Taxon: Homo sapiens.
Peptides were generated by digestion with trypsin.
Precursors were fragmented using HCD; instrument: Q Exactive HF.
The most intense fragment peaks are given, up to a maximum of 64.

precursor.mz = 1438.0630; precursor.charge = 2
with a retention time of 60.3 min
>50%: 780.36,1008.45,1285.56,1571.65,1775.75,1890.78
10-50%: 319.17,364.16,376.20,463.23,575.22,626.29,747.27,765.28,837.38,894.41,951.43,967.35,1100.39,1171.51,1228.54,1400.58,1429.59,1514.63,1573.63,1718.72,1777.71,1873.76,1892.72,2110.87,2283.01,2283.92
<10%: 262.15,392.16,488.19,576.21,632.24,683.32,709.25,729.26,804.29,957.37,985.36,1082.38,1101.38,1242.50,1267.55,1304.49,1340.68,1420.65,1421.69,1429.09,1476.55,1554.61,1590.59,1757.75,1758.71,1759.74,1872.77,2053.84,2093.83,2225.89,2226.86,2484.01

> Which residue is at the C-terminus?
R (arginine).

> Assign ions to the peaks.
y2 = 262.15 | y3 = 319.17 | y4 = 376.20 | y5 = 463.23 | y6 = 626.29 | y7 = 683.32 | y8 = 780.36 | y9 = 837.38 | y10 = 894.41 | y11 = 951.43 | y12 = 1008.45 | y13 = 1171.51 | y14 = 1228.54 | y15 = 1285.56 | y16 = 1400.58 | y17 = 1514.63 | y18 = 1571.65 | y19 = 1718.72 | y20 = 1775.75 | y21 = 1890.78 | y22 = 2053.84 | y23 = 2110.87 | y24 = 2225.89 | y28 = 2484.01 | y28++ = 1242.50 | b5 = 392.16 | b10 = 765.28 | b12 = 985.36 | b13 = 1100.39 | b15 = 1304.49 | b18 = 1590.59 | y15-H2O = 1267.55 | y18-NH3 = 1554.61 | y20-H2O = 1757.75 | y20-NH3 = 1758.71 | y21-H2O = 1872.77 | y21-NH3 = 1873.76 | y23-NH3 = 2093.83 | b7-H2O = 488.19 | b8-H2O = 575.22 | b9-H2O = 632.24 | b10-H2O = 747.27 | b11-H2O = 804.29 | b12-H2O = 967.35 | b13-H2O = 1082.38 | a5 = 364.16 | a12 = 957.37

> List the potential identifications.
1. GGGGYGGSGDGYN[Deamidated]GFGNDGGYGGGGPGYSGGSR, probability 0.99

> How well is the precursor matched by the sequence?
By calculation the m/z is 1438.0642, which means an error of -0.8 ppm.

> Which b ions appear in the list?
b5, b10, b12, b13, b15 and b18.